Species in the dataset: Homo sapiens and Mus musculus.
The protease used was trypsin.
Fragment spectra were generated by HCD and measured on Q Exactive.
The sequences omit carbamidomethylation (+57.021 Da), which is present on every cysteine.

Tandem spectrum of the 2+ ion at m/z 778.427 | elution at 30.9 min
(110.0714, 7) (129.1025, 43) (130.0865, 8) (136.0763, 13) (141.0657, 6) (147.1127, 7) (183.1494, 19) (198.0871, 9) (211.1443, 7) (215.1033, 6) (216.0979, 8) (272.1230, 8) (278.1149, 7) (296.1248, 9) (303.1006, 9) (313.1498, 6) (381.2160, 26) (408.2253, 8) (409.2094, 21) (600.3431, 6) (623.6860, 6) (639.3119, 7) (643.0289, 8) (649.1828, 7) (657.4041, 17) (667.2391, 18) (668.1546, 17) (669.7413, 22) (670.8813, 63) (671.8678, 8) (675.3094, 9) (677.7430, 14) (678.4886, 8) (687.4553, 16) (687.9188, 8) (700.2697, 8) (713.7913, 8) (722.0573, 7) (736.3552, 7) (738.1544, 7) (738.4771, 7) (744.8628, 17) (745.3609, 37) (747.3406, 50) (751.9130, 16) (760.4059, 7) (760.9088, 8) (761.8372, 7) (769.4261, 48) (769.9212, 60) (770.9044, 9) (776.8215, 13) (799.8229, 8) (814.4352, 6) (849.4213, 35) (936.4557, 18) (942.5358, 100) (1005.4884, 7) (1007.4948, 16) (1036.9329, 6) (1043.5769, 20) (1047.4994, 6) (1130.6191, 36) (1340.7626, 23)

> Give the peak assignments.
129.1025 (y1-H2O); 130.0865 (y1-NH3); 147.1127 (y1); 183.1494 (PI-CO internal); 198.0871 (b2-H2O); 211.1443 (PI internal); 216.0979 (b2); 296.1248 (b3-NH3); 313.1498 (b3); 408.2253 (b4-H2O); 409.2094 (b4-NH3); 657.4041 (y6); 670.8813 (y13 2+); 769.4261 (p-H2O 2+); 769.9212 (p-NH3 2+); 942.5358 (y9); 1043.5769 (y10); 1130.6191 (y11); 1340.7626 (y13)

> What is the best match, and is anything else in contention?
QSPISTPTSPGSLRK (0.99)